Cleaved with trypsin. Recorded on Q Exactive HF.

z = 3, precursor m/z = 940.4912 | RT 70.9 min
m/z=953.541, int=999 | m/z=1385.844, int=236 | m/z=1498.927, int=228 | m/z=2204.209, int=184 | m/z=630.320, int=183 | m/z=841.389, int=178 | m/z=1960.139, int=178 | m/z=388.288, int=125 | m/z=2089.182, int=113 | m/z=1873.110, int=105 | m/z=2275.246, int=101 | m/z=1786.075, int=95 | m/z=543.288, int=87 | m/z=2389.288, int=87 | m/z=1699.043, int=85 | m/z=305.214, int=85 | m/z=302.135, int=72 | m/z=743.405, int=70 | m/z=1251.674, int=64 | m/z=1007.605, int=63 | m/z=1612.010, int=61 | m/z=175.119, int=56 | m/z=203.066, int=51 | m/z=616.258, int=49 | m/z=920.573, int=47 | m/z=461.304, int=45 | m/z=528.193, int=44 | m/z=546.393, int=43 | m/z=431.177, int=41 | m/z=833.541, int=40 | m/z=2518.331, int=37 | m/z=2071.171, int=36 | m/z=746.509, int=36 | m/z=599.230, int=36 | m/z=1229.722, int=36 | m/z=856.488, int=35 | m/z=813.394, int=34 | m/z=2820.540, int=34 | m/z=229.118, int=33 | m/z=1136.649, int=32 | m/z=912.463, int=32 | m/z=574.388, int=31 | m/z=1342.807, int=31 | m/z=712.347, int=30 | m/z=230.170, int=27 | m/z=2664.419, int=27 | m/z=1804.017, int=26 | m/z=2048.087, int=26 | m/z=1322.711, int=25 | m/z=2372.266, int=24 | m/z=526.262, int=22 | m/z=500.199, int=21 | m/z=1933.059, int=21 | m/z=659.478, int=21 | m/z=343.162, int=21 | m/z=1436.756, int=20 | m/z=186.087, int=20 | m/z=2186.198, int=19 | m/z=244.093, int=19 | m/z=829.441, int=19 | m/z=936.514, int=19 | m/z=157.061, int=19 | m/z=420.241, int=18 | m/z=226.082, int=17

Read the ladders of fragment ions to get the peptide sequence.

The precursor m/z of 940.4912 at charge 3+ translates to a neutral mass of 2818.452 Da.

y series read C-terminus first; origin at water plus a proton (19.018):
y1 175.119: +156.101 = R
y ion 543.288: +368.169 = unidentified residues
y ion 630.320: +87.032 = S
y ion 743.405: +113.085 = L/I
y ion 856.488: +113.083 = L/I
y ion 953.541: +97.053 = P
y ion 1385.844: +432.303 = K(+304.21)
y ion 1498.927: +113.083 = L/I
y ion 1612.010: +113.083 = L/I
y ion 1699.043: +87.033 = S
y ion 1786.075: +87.032 = S
y ion 1873.110: +87.035 = S
y ion 1960.139: +87.029 = S
y ion 2089.182: +129.043 = E
y ion 2204.209: +115.027 = D
y ion 2275.246: +71.037 = A
y ion 2389.288: +114.042 = N
y ion 2518.331: +129.043 = E
From the end of the y ladder to the whole peptide (MH+): 301.13 = unidentified residues

b series, reading in from the N-terminus, initial value a proton (1.007):
b2 203.066: +202.059 = a gap that fits A + M, or D + S (order open)
b3 302.135: +99.069 = V
b4 431.177: +129.042 = E
b6 616.258: +185.081 = a gap that fits A + N, or G + Q (order open)

These singly charged ions give only part of the sequence: {202.059}VENADESSSSLLK[+304.2071]PLLS{368.169}R. L is written for L/I.

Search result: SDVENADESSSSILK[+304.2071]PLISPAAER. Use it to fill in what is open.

SD accounts for the 202.059 gap (calc. 202.059).
PAAE accounts for the 368.169 gap (calc. 368.170).
Calculated mass 2818.452 Da; observed 2818.452 Da.

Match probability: 99%
Fragment ions: y1 at 175.119 | y5 at 543.288 | y6 at 630.320 | y7 at 743.405 | y8 at 856.488 | y9 at 953.541 | y10 at 1385.844 | y11 at 1498.927 | y12 at 1612.010 | y13 at 1699.043 | y14 at 1786.075 | y15 at 1873.110 | y16 at 1960.139 | y17 at 2089.182 | y18 at 2204.209 | y19 at 2275.246 | y20 at 2389.288 | y21 at 2518.331 | b2 at 203.066 | b3 at 302.135 | b4 at 431.177 | b6 at 616.258 | y5-NH3 at 526.262 | y9-NH3 at 936.514 | y17-H2O at 2071.171 | y18-H2O at 2186.198 | y20-NH3 at 2372.266 | b5-NH3 at 528.193 | b6-NH3 at 599.230 | NA internal at 186.087 | EN-H2O internal at 226.082 | VE internal at 229.118 | EN internal at 244.093 | VEN internal at 343.162 | LK[+304.2071] internal at 546.393 | ILK[+304.2071] internal at 659.478 | SILK[+304.2071] internal at 746.509 | whole tag at 305.214